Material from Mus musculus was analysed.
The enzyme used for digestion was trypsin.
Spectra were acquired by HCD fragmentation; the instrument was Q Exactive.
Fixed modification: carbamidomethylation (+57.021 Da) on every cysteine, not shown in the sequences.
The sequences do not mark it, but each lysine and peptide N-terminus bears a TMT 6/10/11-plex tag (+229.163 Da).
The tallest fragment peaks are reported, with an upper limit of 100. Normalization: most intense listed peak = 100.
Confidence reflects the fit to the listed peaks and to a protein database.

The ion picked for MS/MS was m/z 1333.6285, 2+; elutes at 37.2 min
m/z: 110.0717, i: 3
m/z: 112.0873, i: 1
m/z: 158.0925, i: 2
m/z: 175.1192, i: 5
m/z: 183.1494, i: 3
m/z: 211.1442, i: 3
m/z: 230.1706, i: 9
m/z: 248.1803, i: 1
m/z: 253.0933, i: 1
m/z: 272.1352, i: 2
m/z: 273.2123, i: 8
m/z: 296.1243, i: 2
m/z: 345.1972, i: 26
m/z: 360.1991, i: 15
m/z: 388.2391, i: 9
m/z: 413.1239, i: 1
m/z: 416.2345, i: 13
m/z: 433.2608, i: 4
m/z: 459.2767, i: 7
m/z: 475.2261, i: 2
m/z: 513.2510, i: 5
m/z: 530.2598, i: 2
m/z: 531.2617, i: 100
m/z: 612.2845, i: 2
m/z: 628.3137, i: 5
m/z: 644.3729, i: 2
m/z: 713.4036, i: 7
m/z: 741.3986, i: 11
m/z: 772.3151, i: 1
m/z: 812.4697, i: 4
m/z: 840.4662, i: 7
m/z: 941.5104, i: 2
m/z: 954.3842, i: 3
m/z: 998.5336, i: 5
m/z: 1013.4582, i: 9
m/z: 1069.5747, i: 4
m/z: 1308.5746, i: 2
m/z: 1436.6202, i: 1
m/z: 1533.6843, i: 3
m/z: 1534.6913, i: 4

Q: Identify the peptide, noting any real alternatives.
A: DADPLVTGAPGAPM[Oxidation]DLQCHDANR
Confidence: confident, 99%

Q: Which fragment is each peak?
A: b3 at 531.2617, b1 at 345.1972, y3 at 360.1991, b2 at 416.2345, b5 at 741.3986, y8 at 1013.4582, a2 at 388.2391, tag ion at 230.1706, b6 at 840.4662, a5 at 713.4036, y1 at 175.1192, b3-H2O at 513.2510, b8 at 998.5336, b4 at 628.3137, y14-CH4SO isotope at 1534.6913, a6 at 812.4697, b9 at 1069.5747, immonium H at 110.0717, y14-CH4SO at 1533.6843, int(PL) at 211.1442, int(PL-CO) at 183.1494, y11-CH4SO at 1308.5746, y4 at 475.2261, y2-NH3 at 272.1352, y5 at 612.2845, y1-NH3 at 158.0925, b7 at 941.5104, int(HD) at 253.0933, immonium R-NH3 at 112.0873, int(CHD) at 413.1239, y6 at 772.3151